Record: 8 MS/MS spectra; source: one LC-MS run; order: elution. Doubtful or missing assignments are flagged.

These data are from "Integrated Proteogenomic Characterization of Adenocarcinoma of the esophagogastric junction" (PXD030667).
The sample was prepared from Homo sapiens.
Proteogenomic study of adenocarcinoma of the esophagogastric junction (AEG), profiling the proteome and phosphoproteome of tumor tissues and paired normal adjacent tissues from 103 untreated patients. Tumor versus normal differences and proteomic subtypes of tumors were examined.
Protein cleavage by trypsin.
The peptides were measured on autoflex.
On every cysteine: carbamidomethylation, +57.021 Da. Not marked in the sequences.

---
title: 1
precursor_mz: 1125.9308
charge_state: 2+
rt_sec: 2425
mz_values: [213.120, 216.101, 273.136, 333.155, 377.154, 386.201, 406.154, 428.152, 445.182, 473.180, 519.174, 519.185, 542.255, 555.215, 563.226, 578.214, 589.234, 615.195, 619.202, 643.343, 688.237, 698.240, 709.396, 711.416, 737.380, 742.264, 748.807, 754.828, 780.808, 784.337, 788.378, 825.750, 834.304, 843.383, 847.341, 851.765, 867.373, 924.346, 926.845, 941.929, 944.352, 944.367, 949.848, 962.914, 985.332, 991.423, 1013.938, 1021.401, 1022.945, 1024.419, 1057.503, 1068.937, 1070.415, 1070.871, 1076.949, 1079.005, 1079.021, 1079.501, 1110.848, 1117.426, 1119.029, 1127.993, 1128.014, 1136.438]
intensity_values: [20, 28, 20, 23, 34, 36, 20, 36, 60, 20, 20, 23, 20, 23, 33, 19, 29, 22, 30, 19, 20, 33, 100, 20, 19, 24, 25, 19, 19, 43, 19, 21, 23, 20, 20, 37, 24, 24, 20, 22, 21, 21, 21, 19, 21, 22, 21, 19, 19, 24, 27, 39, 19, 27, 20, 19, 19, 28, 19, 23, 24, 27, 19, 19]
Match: EAFEEMEGTS[Phospho]PSS[Phospho]PPPSGVR (0.30); or EAFEEMEGTS[Phospho]PS[Phospho]SPPPSGVR (0.10); or EAFEEMEGT[Phospho]SPSS[Phospho]PPPSGVR (0.10); or EAFEEMEGT[Phospho]S[Phospho]PSSPPPSGVR (0.05); or anything else (0.45)
The doubt is over which residue is modified.
Marked peaks (top candidate):
709.396 → y7+
748.807 → y14-H2O++
1076.949 → precursor-H3PO4++
1117.426 → precursor-NH3++

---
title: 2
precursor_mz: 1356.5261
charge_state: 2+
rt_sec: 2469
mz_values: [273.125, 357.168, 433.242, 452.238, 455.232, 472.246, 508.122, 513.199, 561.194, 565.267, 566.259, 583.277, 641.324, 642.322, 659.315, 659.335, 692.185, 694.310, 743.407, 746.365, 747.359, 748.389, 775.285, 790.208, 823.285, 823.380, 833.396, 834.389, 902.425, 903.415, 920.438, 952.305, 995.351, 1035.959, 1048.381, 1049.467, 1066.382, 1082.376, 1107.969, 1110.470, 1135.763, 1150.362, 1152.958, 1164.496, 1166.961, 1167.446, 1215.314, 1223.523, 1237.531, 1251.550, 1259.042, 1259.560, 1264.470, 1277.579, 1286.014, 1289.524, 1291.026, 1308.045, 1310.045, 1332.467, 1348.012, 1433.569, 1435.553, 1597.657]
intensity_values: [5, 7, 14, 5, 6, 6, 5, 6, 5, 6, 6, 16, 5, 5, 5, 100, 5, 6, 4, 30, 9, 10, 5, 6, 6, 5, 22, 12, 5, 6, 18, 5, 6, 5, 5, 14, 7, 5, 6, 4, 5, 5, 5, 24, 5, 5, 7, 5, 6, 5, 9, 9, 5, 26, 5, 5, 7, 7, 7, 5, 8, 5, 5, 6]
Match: GLNTS[Phospho]QES[Phospho]DDDILDESSSPEGTQK (0.65); or GLNT[Phospho]SQES[Phospho]DDDILDESSSPEGTQK (0.25)
The doubt is over which residue is modified.
Marked peaks (top candidate):
433.242 → y4+
583.277 → b6-H3PO4+
641.324 → y6-H2O+
659.335 → y6+
746.365 → y7+
833.396 → y8+
902.425 → y9-H2O+
920.438 → y9+
1049.467 → y10+
1164.496 → y11+
1259.560 → y12-H2O+
1277.579 → y12+
1348.012 → precursor-NH3++

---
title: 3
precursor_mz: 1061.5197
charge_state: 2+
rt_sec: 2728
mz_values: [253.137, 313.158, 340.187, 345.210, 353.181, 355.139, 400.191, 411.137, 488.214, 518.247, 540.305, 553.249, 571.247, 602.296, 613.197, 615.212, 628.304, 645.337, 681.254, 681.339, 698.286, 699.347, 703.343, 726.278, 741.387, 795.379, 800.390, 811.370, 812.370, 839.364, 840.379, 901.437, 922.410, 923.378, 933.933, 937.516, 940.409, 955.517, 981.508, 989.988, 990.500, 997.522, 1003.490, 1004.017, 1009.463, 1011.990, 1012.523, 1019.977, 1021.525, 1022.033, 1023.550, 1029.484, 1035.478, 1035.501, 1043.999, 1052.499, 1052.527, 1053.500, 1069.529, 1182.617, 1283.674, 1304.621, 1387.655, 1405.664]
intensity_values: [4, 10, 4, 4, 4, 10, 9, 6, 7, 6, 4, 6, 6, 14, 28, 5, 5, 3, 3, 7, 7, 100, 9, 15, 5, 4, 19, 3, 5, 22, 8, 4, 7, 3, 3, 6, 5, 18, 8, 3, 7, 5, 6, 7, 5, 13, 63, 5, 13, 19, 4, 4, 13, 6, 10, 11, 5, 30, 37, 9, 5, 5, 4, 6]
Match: RSS[Phospho]SDLITLPATTPPCPTK (0.55); or RS[Phospho]SSDLITLPATTPPCPTK (0.30); or RSSS[Phospho]DLITLPATTPPCPTK (0.10)
The doubt is over which residue is modified.
Marked peaks (top candidate):
313.158 → b3-H3PO4+
345.210 → y3+
355.139 → internal-PPC
400.191 → b4-H3PO4+
411.137 → b3+
488.214 → y4-NH3+
518.247 → b9-H2O++
602.296 → y5+
613.197 → b5+
628.304 → b6-H3PO4+
681.339 → y6-H2O+
698.286 → a6+
699.347 → y6+
703.343 → b13-H2O++
726.278 → b6+
741.387 → b7-H3PO4+
800.390 → y7+
811.370 → a7+
839.364 → b7+
901.437 → y8+
922.410 → b8-H2O+
923.378 → b8-NH3+
940.409 → b8+
955.517 → b9-H3PO4+
1012.523 → precursor-H3PO4++
1035.478 → b9-H2O+
1052.499 → precursor-H2O++
1053.500 → b9+
1069.529 → y10+
1182.617 → y11+
1283.674 → y12+
1304.621 → b12-H2O+
1405.664 → b13-H2O+

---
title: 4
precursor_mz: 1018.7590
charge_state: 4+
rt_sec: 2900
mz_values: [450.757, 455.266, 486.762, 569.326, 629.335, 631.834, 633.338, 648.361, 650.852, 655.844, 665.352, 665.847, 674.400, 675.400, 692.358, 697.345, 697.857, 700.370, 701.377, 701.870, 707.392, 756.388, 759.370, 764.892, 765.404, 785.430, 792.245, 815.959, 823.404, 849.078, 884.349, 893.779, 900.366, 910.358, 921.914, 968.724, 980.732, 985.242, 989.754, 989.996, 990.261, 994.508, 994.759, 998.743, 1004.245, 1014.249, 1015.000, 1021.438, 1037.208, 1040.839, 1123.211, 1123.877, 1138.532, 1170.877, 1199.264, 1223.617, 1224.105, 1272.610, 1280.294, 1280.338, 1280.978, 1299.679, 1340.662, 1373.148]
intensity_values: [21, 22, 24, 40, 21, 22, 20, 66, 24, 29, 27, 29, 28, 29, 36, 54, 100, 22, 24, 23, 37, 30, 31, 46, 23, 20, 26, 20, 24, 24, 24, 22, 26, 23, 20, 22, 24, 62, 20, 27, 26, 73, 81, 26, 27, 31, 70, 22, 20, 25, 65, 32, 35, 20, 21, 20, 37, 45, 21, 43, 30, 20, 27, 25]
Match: HPELTKPPPLM[Oxidation]AAEPTAPLSHSASSDPADRLS[Phospho]PFLAAR (0.60); or anything else (0.40)
Marked peaks:
450.757 → b8++
569.326 → internal-PELTK
629.335 → b11++
648.361 → y12-H3PO4++
655.844 → b12-H2O++
674.400 → y6+
697.345 → y12++
700.370 → b13++
756.388 → b14-NH3++
764.892 → b14++
785.430 → b7-H2O+
893.779 → b26+++
1014.249 → precursor-H2O++++
1199.264 → y34+++
1223.617 → y24-H3PO4++
1224.105 → y23++
1272.610 → y24++

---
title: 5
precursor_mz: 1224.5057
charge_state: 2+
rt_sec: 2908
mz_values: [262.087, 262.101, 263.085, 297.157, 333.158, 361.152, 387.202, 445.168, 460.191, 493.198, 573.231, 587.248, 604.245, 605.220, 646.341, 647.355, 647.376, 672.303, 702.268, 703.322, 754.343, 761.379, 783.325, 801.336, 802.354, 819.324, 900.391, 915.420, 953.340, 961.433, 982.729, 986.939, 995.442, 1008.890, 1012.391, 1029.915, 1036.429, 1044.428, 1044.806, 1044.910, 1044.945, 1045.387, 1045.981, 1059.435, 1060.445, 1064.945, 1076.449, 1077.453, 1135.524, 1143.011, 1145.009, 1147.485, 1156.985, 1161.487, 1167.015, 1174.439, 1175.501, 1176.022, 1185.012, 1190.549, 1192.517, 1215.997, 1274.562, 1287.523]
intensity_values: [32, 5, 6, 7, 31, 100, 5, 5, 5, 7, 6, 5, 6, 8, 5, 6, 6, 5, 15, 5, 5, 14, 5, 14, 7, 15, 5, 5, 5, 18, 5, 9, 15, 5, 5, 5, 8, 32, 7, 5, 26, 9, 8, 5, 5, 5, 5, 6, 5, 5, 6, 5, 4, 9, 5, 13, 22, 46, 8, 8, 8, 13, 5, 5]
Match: M[Oxidation]NVPETMNEVLDMS[Phospho]DDEVRK (0.90)
Modified residues: oxidation on M1 and phosphorylation on S14
Matched intensity: 57%
Marked peaks:
262.087 → b2+
333.158 → a3+
361.152 → b3+
573.231 → internal-PETMN
587.248 → b5+
646.341 → y5+
702.268 → internal-PETMNE
761.379 → y6+
801.336 → b7-H2O+
819.324 → b7+
961.433 → y8-H3PO4+
995.442 → y17-H3PO4++
1044.428 → y17++
1045.387 → b9-NH3+
1059.435 → y8+
1060.445 → y8+ iso1
1076.449 → y9-H3PO4+
1077.453 → y9-H3PO4+ iso1
1161.487 → b10+
1174.439 → y9+
1175.501 → precursor-H3PO4++
1215.997 → precursor-NH3++
1274.562 → b11+
1287.523 → y10+

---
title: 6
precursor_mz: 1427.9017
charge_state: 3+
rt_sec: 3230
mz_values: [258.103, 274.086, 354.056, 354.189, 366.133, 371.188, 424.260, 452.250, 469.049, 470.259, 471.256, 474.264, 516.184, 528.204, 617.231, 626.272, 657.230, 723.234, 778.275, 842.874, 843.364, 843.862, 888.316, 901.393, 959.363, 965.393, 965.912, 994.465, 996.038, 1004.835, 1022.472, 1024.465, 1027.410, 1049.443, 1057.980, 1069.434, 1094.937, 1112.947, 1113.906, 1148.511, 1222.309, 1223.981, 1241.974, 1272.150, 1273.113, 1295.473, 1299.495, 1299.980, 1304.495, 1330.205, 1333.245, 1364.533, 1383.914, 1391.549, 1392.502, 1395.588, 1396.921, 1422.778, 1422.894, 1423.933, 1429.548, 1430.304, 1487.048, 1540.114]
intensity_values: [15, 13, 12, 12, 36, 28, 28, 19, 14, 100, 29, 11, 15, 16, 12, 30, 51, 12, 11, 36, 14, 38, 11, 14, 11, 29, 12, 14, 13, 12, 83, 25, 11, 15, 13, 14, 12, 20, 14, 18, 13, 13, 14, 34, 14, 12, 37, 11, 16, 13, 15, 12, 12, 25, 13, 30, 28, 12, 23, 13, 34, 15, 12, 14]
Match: EQLVPGS[Phospho]DKVEEDSEDEEEEEDPSESDFPGELSGFCR (0.65); or EQLVPGSDKVEEDS[Phospho]EDEEEEEDPSESDFPGELSGFCR (0.20)
The doubt is over which residue is modified.
Marked peaks (top candidate):
258.103 → b2+
371.188 → b3+
452.250 → b4-H2O+
470.259 → b4+
626.272 → y5+
842.874 → y15++
1022.472 → y9+
1112.947 → b19++
1241.974 → b21++
1299.495 → b22++
1391.549 → b24++

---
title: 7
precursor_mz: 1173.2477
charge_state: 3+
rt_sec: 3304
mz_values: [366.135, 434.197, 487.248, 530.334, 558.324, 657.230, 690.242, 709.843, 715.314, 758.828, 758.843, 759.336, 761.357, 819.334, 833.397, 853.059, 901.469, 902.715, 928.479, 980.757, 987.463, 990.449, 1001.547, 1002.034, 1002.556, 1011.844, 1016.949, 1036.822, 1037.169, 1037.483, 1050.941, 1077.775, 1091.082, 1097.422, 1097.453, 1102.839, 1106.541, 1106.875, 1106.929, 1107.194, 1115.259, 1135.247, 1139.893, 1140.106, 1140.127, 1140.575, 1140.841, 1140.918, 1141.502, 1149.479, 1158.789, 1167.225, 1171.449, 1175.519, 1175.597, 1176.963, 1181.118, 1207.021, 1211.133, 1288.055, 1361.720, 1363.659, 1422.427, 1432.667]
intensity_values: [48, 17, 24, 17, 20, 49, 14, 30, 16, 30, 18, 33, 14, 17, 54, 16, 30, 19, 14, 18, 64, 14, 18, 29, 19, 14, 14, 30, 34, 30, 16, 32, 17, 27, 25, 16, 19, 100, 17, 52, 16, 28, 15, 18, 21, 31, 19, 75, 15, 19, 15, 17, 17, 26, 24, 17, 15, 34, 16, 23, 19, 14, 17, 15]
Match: TVPLFPHPPVPSLSTSESKPPPQPS[Phospho]PPTS[Phospho]PVR (0.55); or TVPLFPHPPVPSLSTSESKPPPQPS[Phospho]PPT[Phospho]SPVR (0.05); or anything else (0.40)
The doubt is over which residue is modified.
Marked peaks (top candidate):
530.334 → a5+
558.324 → b5+
709.843 → y13-H3PO4++
758.828 → y13++
759.336 → y13++ iso1
833.397 → y7+
928.479 → b18-H2O++
1001.547 → b19++
1097.453 → y9+
1106.541 → y30+++
1140.575 → precursor-H3PO4+++
1140.918 → precursor-H3PO4+++ iso1
1167.225 → precursor-H2O+++
1211.133 → b23++
1363.659 → y25++

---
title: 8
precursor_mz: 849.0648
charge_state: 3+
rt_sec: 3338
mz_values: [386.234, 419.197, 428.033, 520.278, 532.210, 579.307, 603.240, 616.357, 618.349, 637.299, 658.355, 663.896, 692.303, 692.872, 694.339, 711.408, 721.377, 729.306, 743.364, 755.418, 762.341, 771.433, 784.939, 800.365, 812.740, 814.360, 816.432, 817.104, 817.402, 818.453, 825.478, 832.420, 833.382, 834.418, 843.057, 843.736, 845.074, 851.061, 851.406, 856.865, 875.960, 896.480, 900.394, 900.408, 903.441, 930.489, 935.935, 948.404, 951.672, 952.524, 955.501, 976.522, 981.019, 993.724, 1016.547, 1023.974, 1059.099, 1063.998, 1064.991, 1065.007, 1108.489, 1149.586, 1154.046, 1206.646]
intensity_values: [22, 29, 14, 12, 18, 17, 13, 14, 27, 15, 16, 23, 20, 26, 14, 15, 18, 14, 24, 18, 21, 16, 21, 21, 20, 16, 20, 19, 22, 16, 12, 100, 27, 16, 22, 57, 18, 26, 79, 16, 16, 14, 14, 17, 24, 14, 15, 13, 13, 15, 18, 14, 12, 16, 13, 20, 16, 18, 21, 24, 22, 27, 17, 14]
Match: M[Oxidation]TGLVDEAIDTKSLLDAS[Phospho]EEAIK (0.35); or M[Oxidation]TGLVDEAIDTKS[Phospho]LLDASEEAIK (0.20); or anything else (0.45)
The doubt is over which residue is modified.
Marked peaks (top candidate):
419.197 → b4+
579.307 → y11-H3PO4++
637.299 → b12-NH3++
762.341 → b7+
800.365 → y14++
833.382 → b8+
843.057 → precursor-H2O+++
851.406 → b16-NH3++
1063.998 → y19++